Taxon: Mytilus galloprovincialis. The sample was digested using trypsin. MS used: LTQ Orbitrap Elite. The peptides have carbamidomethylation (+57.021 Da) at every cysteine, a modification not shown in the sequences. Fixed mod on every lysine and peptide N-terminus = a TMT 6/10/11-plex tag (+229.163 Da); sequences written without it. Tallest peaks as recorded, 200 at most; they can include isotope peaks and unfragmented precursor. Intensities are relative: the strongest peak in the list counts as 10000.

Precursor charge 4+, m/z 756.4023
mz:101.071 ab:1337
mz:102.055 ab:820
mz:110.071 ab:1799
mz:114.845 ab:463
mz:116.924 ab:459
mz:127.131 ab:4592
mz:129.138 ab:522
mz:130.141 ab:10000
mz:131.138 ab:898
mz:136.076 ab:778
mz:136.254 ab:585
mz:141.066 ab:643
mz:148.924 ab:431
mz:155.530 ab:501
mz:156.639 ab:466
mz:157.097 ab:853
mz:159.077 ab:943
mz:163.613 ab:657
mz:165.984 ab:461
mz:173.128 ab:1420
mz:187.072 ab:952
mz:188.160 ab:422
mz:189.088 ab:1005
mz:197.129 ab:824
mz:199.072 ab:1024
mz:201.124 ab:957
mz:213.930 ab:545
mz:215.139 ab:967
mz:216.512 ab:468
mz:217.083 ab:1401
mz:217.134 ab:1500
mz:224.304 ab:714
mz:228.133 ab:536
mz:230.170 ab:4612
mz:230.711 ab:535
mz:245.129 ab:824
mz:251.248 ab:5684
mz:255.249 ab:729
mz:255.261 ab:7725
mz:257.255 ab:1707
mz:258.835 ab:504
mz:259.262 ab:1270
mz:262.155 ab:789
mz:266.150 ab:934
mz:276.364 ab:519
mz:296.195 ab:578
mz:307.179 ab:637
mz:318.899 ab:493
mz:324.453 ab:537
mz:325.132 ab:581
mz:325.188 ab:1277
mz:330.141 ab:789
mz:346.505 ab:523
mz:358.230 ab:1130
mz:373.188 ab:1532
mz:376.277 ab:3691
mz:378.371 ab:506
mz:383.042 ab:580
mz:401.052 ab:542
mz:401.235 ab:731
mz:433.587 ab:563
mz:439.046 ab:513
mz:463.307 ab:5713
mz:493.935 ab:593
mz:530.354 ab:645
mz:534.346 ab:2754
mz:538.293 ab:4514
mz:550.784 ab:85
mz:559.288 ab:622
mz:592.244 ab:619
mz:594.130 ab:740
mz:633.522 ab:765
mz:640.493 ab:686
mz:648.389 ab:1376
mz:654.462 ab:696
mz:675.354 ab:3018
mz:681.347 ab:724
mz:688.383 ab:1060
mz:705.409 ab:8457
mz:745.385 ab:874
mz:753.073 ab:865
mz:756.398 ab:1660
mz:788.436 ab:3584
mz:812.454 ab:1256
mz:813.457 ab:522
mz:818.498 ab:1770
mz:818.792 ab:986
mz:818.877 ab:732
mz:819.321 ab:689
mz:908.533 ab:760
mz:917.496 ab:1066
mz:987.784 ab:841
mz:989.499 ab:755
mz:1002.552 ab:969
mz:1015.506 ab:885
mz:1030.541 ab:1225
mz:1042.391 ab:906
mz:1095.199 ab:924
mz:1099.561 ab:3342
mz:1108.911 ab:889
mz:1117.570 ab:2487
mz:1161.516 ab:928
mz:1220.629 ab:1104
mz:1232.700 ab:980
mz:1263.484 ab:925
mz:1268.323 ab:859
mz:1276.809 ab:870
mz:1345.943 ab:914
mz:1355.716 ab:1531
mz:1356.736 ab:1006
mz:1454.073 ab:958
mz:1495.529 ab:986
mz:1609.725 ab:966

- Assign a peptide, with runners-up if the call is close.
    NGHHIQNSPFQITVGESELGNASK | 99%

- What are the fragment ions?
  - imm(Q), 101.071
- imm(E), 102.055
- imm(H), 110.071
- tag reporter, 127.131
- tag reporter, 129.138
- tag reporter, 130.141
- tag reporter, 131.138
- whole tag, 230.170
- int QNS, 330.141
- int PFQ, 373.188
- y1, 376.277
- b2, 401.235
- y2, 463.307
- y3, 534.346
- b3, 538.293
- b8-NH3++, 550.784
- b8++, 559.288
- y4, 648.389
- b4, 675.354
- b10++, 681.347
- y5-NH3, 688.383
- y5, 705.409
- b11++, 745.385
- prec++++, 756.398
- b5, 788.436
- y6, 818.498
- b7, 1030.541
- b8-H2O, 1099.561
- b8, 1117.570
- y10, 1220.629

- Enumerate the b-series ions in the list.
  b2, b3, b4, b5, b7, b8, b10 and b11.